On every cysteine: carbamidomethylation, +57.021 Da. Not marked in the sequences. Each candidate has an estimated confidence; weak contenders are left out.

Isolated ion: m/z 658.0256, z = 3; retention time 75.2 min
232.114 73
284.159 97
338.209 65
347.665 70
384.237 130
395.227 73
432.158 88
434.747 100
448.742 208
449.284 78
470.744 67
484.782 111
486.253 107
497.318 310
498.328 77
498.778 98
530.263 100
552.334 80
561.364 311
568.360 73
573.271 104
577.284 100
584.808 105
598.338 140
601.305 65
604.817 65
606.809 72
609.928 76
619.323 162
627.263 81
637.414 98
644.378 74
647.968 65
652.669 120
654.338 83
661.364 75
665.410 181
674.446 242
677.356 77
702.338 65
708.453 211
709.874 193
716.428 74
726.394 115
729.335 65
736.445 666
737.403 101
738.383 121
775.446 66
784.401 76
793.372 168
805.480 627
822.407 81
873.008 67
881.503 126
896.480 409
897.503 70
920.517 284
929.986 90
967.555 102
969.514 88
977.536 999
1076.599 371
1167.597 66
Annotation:
384.237  b3
432.158  internal CVGD
448.742  b8++
497.318  b4
561.364  y5
637.414  a6
654.338  y12++
665.410  b6
674.446  y6
708.453  a7
736.445  b7
738.383  y14++
805.480  y7
896.480  b8
920.517  y8
929.986  y17++
977.536  y9
1076.599  y10
1167.597  b11
Potential peptides:
1. LNRLPAACVGDMIISTIK [almost certain, 99%]
Modified residues: only the fixed ones
Formula: C85H150N24O25S2
Mass error: -4.8 ppm
Share of listed intensity explained: 57%
Backbone bonds with an ion: 11 of 17
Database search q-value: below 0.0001

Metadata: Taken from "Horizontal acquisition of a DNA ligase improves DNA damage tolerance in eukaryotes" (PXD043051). Taxonomy: Adineta vaga. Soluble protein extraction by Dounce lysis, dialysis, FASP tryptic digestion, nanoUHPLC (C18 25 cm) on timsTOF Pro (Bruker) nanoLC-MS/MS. Sample conditions: material: whole animal soluble protein extract. The digest was prepared with trypsin. Instrument | timsTOF Pro.